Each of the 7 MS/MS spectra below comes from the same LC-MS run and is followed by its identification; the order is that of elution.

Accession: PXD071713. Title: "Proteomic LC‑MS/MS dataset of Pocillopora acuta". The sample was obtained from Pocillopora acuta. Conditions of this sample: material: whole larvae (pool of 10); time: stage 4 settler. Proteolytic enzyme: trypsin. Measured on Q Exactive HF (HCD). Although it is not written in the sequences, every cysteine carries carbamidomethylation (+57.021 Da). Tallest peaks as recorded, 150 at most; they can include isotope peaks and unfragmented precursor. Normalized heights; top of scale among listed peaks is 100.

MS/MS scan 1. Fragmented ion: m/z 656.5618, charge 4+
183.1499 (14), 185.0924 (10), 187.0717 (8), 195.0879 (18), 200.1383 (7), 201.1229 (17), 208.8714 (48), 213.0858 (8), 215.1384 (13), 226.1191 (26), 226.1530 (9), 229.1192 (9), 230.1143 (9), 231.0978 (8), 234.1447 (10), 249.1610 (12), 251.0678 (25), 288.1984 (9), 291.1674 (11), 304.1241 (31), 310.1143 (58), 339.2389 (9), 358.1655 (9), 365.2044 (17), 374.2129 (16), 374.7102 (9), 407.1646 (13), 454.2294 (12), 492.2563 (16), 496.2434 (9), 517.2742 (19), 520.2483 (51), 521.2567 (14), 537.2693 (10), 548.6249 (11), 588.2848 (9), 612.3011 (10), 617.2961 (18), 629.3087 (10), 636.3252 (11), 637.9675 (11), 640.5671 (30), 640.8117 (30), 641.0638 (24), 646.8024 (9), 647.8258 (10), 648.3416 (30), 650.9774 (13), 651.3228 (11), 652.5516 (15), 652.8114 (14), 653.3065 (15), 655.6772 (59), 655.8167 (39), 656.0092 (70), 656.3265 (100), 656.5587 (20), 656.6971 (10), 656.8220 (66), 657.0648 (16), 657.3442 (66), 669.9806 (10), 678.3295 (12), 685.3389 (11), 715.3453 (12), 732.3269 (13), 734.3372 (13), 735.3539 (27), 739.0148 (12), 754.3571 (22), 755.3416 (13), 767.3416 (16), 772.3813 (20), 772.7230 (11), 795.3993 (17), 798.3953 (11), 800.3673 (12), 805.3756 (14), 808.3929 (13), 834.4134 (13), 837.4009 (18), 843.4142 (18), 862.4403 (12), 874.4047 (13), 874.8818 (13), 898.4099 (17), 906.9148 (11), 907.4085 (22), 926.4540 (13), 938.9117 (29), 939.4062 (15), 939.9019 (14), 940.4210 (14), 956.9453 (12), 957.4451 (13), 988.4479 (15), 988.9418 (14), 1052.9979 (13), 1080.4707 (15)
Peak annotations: {"195.0879": "b2", "234.1447": "y2", "291.1674": "y3", "310.1143": "b3", "339.2389": "internal-PLK", "365.2044": "b7-H2O^2", "374.2129": "b7^2", "407.1646": "b4", "454.2294": "y4", "492.2563": "a5", "496.2434": "b9^2", "520.2483": "b5", "521.2567": "b5 13C", "537.2693": "b10-NH3^2", "617.2961": "y5", "648.3416": "b6", "656.5587": "precursor^4", "754.3571": "y6", "767.3416": "y12^2", "874.4047": "y14^2", "906.9148": "y15-CH4SO^2", "907.4085": "y15-CH4SO^2 13C", "926.4540": "b16-H2O^2", "938.9117": "y15^2", "939.4062": "y15^2 13C", "939.9019": "y15^2 13C2", "988.4479": "y16^2", "988.9418": "y16^2 13C", "1080.4707": "y9-CH4SO"}
Proposed sequence: HGDPLKVEDVNKFDQM[Oxidation]HYYGSK
Confidence: secure, 99%

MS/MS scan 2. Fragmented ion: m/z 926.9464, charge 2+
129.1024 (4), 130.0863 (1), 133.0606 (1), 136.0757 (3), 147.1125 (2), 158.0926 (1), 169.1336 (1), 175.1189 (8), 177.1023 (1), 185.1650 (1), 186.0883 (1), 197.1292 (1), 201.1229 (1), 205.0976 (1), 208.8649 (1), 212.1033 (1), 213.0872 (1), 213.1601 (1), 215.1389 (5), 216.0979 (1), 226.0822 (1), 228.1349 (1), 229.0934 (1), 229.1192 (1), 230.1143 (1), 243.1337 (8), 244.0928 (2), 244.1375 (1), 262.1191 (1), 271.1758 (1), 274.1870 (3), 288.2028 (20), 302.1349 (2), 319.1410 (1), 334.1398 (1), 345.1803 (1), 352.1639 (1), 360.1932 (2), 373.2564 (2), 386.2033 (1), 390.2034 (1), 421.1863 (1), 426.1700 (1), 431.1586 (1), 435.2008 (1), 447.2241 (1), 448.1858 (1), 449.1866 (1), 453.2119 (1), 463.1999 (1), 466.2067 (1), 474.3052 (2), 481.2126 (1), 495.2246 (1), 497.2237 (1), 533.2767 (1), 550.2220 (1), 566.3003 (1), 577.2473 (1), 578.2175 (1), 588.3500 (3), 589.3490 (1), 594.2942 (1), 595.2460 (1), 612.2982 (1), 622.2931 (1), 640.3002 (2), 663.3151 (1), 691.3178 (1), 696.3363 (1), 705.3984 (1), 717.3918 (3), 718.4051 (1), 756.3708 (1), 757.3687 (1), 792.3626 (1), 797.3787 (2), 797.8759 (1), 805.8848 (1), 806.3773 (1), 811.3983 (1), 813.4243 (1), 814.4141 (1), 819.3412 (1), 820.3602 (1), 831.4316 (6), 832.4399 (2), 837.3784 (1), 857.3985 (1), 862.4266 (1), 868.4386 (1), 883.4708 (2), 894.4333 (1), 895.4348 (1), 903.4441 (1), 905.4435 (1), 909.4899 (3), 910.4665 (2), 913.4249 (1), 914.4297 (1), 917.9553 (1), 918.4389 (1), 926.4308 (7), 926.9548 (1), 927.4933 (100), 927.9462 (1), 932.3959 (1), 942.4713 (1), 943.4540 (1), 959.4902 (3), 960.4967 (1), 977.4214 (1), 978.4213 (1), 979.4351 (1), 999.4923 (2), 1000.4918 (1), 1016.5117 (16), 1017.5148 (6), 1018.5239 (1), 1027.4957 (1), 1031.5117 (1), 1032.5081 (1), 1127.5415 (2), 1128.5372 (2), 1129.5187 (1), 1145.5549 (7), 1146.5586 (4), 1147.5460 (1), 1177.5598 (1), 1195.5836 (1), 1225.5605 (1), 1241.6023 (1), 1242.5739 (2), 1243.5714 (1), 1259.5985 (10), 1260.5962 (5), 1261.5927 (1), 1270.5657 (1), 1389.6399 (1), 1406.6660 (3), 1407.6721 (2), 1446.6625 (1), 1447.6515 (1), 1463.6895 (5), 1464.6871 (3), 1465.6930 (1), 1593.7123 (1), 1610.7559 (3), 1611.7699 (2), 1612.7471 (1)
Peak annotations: {"158.0926": "y1-NH3", "175.1189": "y1", "177.1023": "internal-FG-CO", "186.0883": "internal-GQ", "201.1229": "internal-TV", "205.0976": "internal-FG", "215.1389": "a2", "216.0979": "internal-NT", "226.0822": "internal-NE-H2O", "243.1337": "b2", "244.0928": "internal-NE", "244.1375": "b2 13C", "262.1191": "internal-FN", "274.1870": "y2", "319.1410": "internal-GFN", "334.1398": "internal-EFG", "352.1639": "internal-FGF", "373.2564": "y3", "390.2034": "b3", "447.2241": "b4", "448.1858": "internal-GFNE", "466.2067": "internal-FGFN", "474.3052": "y4", "566.3003": "a5", "588.3500": "y5", "589.3490": "y5 13C", "594.2942": "b5", "717.3918": "y6", "805.8848": "y14^2", "813.4243": "y7-H2O", "831.4316": "y7", "832.4399": "y7 13C", "837.3784": "b7", "918.4389": "precursor-NH3^2", "942.4713": "y8-NH3", "959.4902": "y8", "960.4967": "y8 13C", "999.4923": "y9-NH3", "1000.4918": "y9-NH3 13C", "1016.5117": "y9", "1017.5148": "y9 13C", "1018.5239": "y9 13C2", "1127.5415": "y10-H2O", "1128.5372": "y10-NH3", "1145.5549": "y10", "1146.5586": "y10 13C", "1242.5739": "y11-NH3", "1243.5714": "y11-NH3 13C", "1259.5985": "y11", "1260.5962": "y11 13C", "1261.5927": "y11 13C2", "1389.6399": "y12-NH3", "1406.6660": "y12", "1407.6721": "y12 13C", "1446.6625": "y13-NH3", "1463.6895": "y13", "1464.6871": "y13 13C", "1465.6930": "y13 13C2", "1610.7559": "y14", "1611.7699": "y14 13C"}
Proposed sequence: IEFGFNEGQNENTVVR
Confidence: secure, 99%

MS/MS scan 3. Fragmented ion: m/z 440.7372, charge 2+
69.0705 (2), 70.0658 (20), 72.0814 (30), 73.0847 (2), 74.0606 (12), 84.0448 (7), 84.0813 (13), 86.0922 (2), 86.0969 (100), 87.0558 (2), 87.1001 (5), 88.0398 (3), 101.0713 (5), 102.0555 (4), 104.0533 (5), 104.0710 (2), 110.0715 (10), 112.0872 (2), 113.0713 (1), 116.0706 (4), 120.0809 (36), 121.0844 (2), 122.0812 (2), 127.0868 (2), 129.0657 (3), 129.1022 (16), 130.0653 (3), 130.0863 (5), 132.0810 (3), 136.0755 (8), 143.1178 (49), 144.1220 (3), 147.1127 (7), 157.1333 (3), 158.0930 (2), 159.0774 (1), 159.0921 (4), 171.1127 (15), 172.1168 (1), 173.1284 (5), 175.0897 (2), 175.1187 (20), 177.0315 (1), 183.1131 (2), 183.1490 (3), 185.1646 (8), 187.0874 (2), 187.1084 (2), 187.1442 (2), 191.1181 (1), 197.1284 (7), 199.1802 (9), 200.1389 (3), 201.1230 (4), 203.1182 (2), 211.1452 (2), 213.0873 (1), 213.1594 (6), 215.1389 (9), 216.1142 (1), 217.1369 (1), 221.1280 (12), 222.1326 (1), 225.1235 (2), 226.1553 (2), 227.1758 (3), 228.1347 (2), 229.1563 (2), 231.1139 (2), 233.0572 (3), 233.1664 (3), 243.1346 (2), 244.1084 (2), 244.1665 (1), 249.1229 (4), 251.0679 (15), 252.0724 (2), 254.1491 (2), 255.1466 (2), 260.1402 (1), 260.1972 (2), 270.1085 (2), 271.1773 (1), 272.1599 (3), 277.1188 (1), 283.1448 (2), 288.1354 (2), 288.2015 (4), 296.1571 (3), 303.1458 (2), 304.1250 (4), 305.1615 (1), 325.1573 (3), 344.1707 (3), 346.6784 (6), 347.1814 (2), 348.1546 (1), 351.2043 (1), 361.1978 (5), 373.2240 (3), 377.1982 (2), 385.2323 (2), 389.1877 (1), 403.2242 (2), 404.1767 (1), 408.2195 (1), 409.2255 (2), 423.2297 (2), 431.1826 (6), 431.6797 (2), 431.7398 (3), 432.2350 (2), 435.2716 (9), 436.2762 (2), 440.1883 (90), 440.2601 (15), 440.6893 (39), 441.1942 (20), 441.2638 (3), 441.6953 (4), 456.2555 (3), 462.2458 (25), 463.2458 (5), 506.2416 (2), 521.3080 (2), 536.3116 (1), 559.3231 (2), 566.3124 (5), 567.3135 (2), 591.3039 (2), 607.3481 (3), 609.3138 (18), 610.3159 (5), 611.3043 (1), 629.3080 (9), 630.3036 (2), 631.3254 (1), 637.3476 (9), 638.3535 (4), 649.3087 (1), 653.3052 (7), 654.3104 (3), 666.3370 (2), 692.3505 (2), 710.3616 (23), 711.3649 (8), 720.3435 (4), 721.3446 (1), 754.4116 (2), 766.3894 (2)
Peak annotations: {"74.0606": "imm T", "86.0969": "imm L/I", "87.1001": "imm L/I 13C", "112.0872": "imm R-NH3", "120.0809": "imm F", "121.0844": "imm F 13C", "143.1178": "a2", "144.1220": "a2 13C", "158.0930": "y1-NH3", "159.0921": "imm W", "171.1127": "b2", "172.1168": "b2 13C", "175.1187": "y1", "187.1442": "internal-LT-CO", "197.1284": "internal-LT-H2O", "215.1389": "internal-LT", "221.1280": "internal-TF-CO", "222.1326": "internal-TF-CO 13C", "231.1139": "internal-TF-H2O", "244.1665": "a3", "249.1229": "internal-TF", "254.1491": "b3-H2O", "260.1402": "internal-TW-CO", "272.1599": "b3", "288.1354": "internal-TW", "296.1571": "y4-H2O^2", "305.1615": "y4^2", "344.1707": "y2-NH3", "346.6784": "y5-H2O^2", "347.1814": "y5-H2O^2 13C", "361.1978": "y2", "403.2242": "y6-H2O^2", "462.2458": "y3", "463.2458": "y3 13C", "591.3039": "y4-H2O", "609.3138": "y4", "610.3159": "y4 13C", "692.3505": "y5-H2O", "710.3616": "y5", "711.3649": "y5 13C"}
Proposed sequence: GLTFTWR
Confidence: secure, 98%

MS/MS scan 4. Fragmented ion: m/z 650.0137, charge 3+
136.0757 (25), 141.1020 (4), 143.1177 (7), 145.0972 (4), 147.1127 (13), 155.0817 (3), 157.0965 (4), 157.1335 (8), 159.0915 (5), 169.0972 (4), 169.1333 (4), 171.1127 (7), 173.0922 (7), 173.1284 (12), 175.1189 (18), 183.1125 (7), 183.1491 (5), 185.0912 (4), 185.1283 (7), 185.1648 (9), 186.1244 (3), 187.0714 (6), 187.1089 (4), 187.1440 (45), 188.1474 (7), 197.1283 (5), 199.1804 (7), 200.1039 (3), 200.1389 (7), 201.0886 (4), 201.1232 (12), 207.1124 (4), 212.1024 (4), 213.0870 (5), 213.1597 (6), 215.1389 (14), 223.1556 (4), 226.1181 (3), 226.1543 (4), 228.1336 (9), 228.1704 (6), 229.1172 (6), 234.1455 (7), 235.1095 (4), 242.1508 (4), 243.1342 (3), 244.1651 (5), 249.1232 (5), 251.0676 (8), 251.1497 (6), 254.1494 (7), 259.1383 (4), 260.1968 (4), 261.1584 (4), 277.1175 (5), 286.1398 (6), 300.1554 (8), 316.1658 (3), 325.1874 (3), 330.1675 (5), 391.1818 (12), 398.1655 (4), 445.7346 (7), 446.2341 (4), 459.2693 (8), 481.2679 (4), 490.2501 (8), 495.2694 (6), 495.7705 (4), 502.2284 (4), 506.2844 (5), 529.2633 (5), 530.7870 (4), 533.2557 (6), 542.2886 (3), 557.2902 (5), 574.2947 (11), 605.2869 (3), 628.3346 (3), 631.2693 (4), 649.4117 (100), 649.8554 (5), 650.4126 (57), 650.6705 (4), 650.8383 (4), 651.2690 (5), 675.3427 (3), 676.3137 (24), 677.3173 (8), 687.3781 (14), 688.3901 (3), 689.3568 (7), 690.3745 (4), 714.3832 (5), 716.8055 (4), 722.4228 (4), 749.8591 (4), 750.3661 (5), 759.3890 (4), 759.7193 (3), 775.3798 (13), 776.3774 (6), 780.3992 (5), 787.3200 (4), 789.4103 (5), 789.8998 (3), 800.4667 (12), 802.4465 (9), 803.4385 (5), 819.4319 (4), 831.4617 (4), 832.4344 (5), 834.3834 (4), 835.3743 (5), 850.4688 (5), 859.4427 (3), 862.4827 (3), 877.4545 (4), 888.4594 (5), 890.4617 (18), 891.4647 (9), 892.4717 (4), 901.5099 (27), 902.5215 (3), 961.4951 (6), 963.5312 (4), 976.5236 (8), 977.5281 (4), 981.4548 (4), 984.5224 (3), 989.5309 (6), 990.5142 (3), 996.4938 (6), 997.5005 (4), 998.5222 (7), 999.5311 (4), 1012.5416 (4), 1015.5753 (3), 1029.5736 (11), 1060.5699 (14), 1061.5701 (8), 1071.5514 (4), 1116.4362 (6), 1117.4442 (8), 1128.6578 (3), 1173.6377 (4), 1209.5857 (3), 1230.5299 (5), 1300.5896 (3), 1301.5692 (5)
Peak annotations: {"136.0757": "imm Y", "242.1508": "internal-AVA", "286.1398": "internal-VGE", "300.1554": "internal-EAV", "391.1818": "y3", "445.7346": "b8^2", "446.2341": "b8^2 13C", "490.2501": "y4", "495.2694": "b9^2", "495.7705": "b9^2 13C", "530.7870": "b10^2", "676.3137": "y6", "677.3173": "y6 13C", "690.3745": "b6", "775.3798": "y7", "776.3774": "y7 13C", "819.4319": "b7", "888.4594": "y8", "890.4617": "b8", "891.4647": "b8 13C", "892.4717": "b8 13C2", "989.5309": "b9", "1060.5699": "b10", "1061.5701": "b10 13C", "1173.6377": "b11"}
Proposed sequence: YGKVEIEAVAIVGEVKDE
Confidence: secure, 99%

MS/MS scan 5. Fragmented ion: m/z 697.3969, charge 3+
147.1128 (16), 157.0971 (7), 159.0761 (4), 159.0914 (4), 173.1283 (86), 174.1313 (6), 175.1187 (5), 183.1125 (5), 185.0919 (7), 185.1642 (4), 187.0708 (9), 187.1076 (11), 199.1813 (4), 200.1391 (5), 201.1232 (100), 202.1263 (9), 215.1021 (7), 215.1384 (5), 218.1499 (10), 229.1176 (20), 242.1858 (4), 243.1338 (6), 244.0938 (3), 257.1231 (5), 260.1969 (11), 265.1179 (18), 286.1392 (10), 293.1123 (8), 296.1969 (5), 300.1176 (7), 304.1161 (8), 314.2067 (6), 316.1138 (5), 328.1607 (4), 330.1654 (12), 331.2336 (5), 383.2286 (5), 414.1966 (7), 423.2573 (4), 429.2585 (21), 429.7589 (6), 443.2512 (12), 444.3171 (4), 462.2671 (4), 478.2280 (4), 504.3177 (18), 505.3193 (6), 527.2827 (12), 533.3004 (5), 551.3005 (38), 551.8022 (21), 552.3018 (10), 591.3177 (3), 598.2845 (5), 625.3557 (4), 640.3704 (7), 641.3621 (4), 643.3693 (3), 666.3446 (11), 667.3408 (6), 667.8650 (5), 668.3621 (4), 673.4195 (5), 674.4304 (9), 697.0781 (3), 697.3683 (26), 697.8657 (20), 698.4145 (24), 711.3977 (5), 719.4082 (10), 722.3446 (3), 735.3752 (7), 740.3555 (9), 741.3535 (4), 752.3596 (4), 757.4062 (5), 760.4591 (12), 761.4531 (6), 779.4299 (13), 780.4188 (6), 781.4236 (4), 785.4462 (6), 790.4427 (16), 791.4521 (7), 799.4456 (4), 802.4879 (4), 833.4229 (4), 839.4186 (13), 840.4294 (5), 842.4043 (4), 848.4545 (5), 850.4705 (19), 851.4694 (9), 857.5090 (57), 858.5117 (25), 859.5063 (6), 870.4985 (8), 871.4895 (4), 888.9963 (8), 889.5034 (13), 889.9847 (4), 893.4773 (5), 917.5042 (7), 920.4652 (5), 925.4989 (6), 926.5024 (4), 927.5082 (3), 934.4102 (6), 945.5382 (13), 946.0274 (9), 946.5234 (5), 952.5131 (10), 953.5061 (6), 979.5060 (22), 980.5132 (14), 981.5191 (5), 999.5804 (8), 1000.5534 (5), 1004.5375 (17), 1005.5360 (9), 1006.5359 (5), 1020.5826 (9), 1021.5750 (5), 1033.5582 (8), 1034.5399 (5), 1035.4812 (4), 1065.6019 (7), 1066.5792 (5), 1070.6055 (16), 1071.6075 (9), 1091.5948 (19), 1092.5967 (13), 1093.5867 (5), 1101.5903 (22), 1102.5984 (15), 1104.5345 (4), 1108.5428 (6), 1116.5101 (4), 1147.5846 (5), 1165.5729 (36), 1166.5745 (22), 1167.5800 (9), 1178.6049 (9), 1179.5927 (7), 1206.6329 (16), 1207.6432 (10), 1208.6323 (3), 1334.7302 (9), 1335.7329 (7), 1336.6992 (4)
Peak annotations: {"147.1128": "y1", "173.1283": "a2", "174.1313": "a2 13C", "183.1125": "b2-H2O", "200.1391": "y2-H2O", "201.1232": "b2", "202.1263": "b2 13C", "218.1499": "y2", "286.1392": "internal-PST", "296.1969": "b3-H2O", "314.2067": "b3", "330.1654": "internal-SLE", "331.2336": "y3", "383.2286": "b4-H2O", "414.1966": "internal-PSTQ", "429.2585": "y8^2", "429.7589": "y8^2 13C", "443.2512": "internal-ISLE", "444.3171": "y4", "478.2280": "internal-KDAY", "527.2827": "internal-PSTQL", "625.3557": "b6-H2O", "640.3704": "internal-PSTQLI", "643.3693": "b6", "667.8650": "y12^2", "668.3621": "y12^2 13C", "673.4195": "y6", "760.4591": "y7", "780.4188": "y14-NH3^2", "857.5090": "y8", "858.5117": "y8 13C", "888.9963": "y16^2", "889.5034": "y16^2 13C", "945.5382": "y17^2", "999.5804": "b9", "1020.5826": "y9", "1070.6055": "b10", "1071.6075": "b10 13C", "1091.5948": "y10", "1092.5967": "y10 13C", "1206.6329": "y11", "1207.6432": "y11 13C", "1334.7302": "y12", "1335.7329": "y12 13C"}
Proposed sequence: TVISLEIKDAYPSTQLIAK
Confidence: secure, 99%

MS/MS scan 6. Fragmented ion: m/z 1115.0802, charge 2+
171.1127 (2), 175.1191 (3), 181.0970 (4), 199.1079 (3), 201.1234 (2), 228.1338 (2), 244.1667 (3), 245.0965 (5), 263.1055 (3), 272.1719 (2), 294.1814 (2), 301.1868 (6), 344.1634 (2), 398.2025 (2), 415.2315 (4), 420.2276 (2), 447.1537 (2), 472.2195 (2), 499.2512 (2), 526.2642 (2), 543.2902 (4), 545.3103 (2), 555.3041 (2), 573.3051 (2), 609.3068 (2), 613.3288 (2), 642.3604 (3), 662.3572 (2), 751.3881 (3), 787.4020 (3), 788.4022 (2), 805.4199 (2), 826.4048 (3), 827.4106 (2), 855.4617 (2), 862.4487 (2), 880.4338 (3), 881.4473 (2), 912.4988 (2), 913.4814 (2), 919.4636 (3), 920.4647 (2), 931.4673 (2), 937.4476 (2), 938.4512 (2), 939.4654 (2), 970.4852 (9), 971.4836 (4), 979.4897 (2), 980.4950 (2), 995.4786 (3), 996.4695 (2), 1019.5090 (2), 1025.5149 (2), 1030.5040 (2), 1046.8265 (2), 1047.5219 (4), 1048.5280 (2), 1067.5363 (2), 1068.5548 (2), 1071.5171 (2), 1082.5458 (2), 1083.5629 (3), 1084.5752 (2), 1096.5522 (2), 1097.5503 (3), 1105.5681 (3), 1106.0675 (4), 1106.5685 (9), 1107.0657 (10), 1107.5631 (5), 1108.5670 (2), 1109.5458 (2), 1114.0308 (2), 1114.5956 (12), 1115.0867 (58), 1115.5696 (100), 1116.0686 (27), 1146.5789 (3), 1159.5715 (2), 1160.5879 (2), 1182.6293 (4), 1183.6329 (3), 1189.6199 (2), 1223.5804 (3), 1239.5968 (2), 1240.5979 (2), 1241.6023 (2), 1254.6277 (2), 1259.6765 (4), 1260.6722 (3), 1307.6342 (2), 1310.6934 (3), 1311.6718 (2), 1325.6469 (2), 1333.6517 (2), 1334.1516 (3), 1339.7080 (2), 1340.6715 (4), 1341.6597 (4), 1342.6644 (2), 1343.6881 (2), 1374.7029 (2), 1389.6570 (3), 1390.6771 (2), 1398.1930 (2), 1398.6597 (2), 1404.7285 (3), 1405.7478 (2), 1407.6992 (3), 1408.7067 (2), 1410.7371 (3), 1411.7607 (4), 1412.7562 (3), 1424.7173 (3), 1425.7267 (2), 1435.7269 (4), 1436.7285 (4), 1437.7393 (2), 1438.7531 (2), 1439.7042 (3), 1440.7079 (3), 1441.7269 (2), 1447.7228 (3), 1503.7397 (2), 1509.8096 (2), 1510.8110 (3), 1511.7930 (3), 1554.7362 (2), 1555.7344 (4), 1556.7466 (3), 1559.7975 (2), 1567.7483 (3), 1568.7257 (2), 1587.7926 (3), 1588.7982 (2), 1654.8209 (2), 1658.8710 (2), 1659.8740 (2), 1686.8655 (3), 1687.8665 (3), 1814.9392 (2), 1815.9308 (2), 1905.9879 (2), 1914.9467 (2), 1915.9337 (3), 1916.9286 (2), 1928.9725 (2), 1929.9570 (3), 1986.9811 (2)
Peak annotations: {"244.1667": "y2", "301.1868": "y3", "398.2025": "y4-NH3", "415.2315": "y4", "526.2642": "y5-NH3", "543.2902": "y5", "613.3288": "b5", "642.3604": "y6", "805.4199": "y7", "855.4617": "b7", "919.4636": "y8", "920.4647": "y8 13C", "970.4852": "b8", "971.4836": "b8 13C", "1030.5040": "y9-NH3", "1047.5219": "y9", "1048.5280": "y9 13C", "1083.5629": "b9", "1084.5752": "b9 13C", "1106.5685": "precursor-NH3^2", "1107.0657": "precursor-NH3^2 13C", "1107.5631": "precursor-NH3^2 13C2", "1115.0867": "precursor^2", "1146.5789": "y10", "1182.6293": "b10", "1183.6329": "b10 13C", "1259.6765": "y11", "1260.6722": "y11 13C", "1310.6934": "b11", "1374.7029": "y12", "1407.6992": "b12-NH3", "1408.7067": "b12-NH3 13C", "1424.7173": "b12", "1425.7267": "b12 13C", "1503.7397": "y13", "1559.7975": "a13", "1587.7926": "b13", "1588.7982": "b13 13C", "1658.8710": "a14", "1659.8740": "a14 13C", "1686.8655": "b14", "1687.8665": "b14 13C", "1814.9392": "b15", "1815.9308": "b15 13C", "1928.9725": "b16"}
Proposed sequence: VLRDELEDLVQNYVQNGPK
Confidence: secure, 99%

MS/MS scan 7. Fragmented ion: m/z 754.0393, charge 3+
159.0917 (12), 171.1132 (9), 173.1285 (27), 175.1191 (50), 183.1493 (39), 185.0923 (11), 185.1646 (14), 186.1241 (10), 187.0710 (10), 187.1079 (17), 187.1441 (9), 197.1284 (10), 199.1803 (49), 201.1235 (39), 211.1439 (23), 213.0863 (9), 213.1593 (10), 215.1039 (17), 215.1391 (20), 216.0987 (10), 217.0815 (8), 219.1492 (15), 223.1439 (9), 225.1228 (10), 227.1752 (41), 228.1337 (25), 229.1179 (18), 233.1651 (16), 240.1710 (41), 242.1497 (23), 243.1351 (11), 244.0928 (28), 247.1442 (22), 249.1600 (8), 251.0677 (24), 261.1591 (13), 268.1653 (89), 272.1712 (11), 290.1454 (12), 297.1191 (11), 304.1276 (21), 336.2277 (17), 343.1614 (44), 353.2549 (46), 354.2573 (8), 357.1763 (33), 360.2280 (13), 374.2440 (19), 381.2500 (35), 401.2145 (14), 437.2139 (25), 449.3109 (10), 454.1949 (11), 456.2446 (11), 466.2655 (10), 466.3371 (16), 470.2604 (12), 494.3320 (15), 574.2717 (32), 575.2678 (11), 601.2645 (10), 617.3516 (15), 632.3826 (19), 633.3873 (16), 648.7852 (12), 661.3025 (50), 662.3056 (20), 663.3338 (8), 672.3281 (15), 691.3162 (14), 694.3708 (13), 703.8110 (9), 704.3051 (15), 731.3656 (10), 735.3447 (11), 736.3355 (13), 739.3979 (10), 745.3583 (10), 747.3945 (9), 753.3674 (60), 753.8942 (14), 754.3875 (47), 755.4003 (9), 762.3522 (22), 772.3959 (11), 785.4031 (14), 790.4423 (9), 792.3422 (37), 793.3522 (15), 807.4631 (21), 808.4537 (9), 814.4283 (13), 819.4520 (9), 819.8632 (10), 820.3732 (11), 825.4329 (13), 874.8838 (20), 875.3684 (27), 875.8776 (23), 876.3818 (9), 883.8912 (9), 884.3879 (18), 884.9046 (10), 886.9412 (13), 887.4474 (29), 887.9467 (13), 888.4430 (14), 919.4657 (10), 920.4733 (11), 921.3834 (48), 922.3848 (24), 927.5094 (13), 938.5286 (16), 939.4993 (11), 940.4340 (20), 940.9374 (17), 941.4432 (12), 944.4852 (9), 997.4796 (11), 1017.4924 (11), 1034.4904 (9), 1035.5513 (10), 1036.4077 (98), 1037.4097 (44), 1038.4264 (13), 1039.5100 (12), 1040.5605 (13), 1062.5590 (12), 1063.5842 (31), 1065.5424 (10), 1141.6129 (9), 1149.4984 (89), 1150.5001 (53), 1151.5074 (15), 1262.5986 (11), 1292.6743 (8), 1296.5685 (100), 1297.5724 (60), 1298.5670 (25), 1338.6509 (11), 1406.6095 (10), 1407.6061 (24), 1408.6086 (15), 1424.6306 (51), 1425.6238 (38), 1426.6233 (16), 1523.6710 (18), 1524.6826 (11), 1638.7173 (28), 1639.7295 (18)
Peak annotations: {"175.1191": "y1", "183.1493": "internal-PI-CO", "187.1079": "internal-DV-CO", "201.1235": "internal-LD-CO", "211.1439": "internal-PI", "215.1039": "internal-DV", "216.0987": "internal-QD-CO", "228.1337": "internal-VQ", "229.1179": "internal-LD", "233.1651": "internal-FL-CO", "240.1710": "a3", "242.1497": "internal-LQ", "244.0928": "internal-QD", "261.1591": "internal-FL", "268.1653": "b3", "290.1454": "y2", "343.1614": "internal-QDV", "353.2549": "a4", "354.2573": "a4 13C", "357.1763": "internal-LQD", "381.2500": "b4", "437.2139": "y3", "456.2446": "internal-LQDV", "466.3371": "a5", "470.2604": "internal-LLQD", "494.3320": "b5", "574.2717": "y4", "648.7852": "y10^2", "661.3025": "y5", "662.3056": "y5 13C", "703.8110": "y11-H2O^2", "704.3051": "y11-NH3^2", "762.3522": "y12^2", "792.3422": "y6", "793.3522": "y6 13C", "819.4520": "b8-NH3", "819.8632": "y13^2", "874.8838": "y14-H2O^2", "875.3684": "y14-NH3^2", "875.8776": "y14-NH3^2 13C", "876.3818": "y14-NH3^2 13C2", "883.8912": "y14^2", "884.3879": "y14^2 13C", "921.3834": "y7", "922.3848": "y7 13C", "940.4340": "y15^2", "940.9374": "y15^2 13C", "941.4432": "y15^2 13C2", "1034.4904": "b18-H2O^2", "1036.4077": "y8", "1037.4097": "y8 13C", "1149.4984": "y9", "1150.5001": "y9 13C", "1151.5074": "y9 13C2", "1296.5685": "y10", "1297.5724": "y10 13C", "1298.5670": "y10 13C2", "1406.6095": "y11-H2O", "1407.6061": "y11-NH3", "1408.6086": "y11-NH3 13C", "1424.6306": "y11", "1425.6238": "y11 13C", "1426.6233": "y11 13C2", "1523.6710": "y12", "1524.6826": "y12 13C", "1638.7173": "y13", "1639.7295": "y13 13C"}
Proposed sequence: GPILLQDVQFLDEMSHFDR
Confidence: secure, 99%
Further peaks fit a co-eluting peptide: IIFLPSVNLLDDFPEKENR/3 at m/z 753.74, with b2 227.1752, b3 374.2440, y6 772.3959, y7 919.4657, y10 1262.5986